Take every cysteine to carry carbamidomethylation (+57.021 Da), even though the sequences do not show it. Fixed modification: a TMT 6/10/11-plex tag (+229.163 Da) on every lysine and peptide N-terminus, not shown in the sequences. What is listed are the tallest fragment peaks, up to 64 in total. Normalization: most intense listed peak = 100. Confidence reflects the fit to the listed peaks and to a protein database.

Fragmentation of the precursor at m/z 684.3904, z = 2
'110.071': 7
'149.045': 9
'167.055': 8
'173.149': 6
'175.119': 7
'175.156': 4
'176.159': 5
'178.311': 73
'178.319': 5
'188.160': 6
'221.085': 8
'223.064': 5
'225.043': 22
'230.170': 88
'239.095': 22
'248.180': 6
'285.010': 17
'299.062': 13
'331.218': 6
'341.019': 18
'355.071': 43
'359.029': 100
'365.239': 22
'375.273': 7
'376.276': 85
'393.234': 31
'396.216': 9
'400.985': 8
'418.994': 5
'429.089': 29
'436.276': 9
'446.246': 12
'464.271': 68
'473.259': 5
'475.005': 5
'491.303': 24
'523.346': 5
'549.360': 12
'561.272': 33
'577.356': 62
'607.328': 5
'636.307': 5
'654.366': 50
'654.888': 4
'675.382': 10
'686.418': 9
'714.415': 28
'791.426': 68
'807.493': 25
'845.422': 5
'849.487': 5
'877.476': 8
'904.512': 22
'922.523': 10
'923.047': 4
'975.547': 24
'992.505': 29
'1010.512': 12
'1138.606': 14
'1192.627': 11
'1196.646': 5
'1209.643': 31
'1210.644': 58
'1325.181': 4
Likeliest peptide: YAIHYDK
Confidence: firm, 99%
Close rivals: none found
Modified residues: only the fixed ones; Chemical formula: C59[13C]8H100N12[15N]2O16; Calculated mass: 1366.7651 Da; Precursor mass error: +0.9 ppm; Backbone bonds with an ion: 6 of 6
Peak identities:
'110.071': 7 "imm H"
'149.045': 9 "?"
'167.055': 8 "?"
'173.149': 6 "?"
'175.119': 7 "?"
'175.156': 4 "?"
'176.159': 5 "?"
'178.311': 73 "?"
'178.319': 5 "?"
'188.160': 6 "?"
'221.085': 8 "?"
'223.064': 5 "?"
'225.043': 22 "?"
'230.170': 88 "intact tag"
'239.095': 22 "?"
'248.180': 6 "?"
'285.010': 17 "?"
'299.062': 13 "?"
'331.218': 6 "?"
'341.019': 18 "?"
'355.071': 43 "?"
'359.029': 100 "?"
'365.239': 22 "a1"
'375.273': 7 "?"
'376.276': 85 "y1"
'393.234': 31 "b1"
'396.216': 9 "y4^2"
'400.985': 8 "?"
'418.994': 5 "?"
'429.089': 29 "?"
'436.276': 9 "a2"
'446.246': 12 "?"
'464.271': 68 "b2"
'473.259': 5 "?"
'475.005': 5 "?"
'491.303': 24 "y2"
'523.346': 5 "?"
'549.360': 12 "a3"
'561.272': 33 "?"
'577.356': 62 "b3"
'607.328': 5 "?"
'636.307': 5 "?"
'654.366': 50 "y3"
'654.888': 4 "?"
'675.382': 10 "prec-H2O^2"
'686.418': 9 "a4"
'714.415': 28 "b4"
'791.426': 68 "y4"
'807.493': 25 "?"
'845.422': 5 "?"
'849.487': 5 "a5"
'877.476': 8 "b5"
'904.512': 22 "y5"
'922.523': 10 "?"
'923.047': 4 "?"
'975.547': 24 "y6"
'992.505': 29 "b6"
'1010.512': 12 "?"
'1138.606': 14 "?"
'1192.627': 11 "?"
'1196.646': 5 "?"
'1209.643': 31 "?"
'1210.644': 58 "?"
'1325.181': 4 "?"

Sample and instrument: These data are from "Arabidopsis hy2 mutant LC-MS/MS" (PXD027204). Organism of origin: Arabidopsis thaliana. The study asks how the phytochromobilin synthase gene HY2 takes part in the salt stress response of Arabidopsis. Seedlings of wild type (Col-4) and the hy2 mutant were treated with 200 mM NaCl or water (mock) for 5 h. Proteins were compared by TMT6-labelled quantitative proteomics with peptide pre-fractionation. enzyme=trypsin. Instrument: Orbitrap Fusion Lumos (fragmentation by HCD).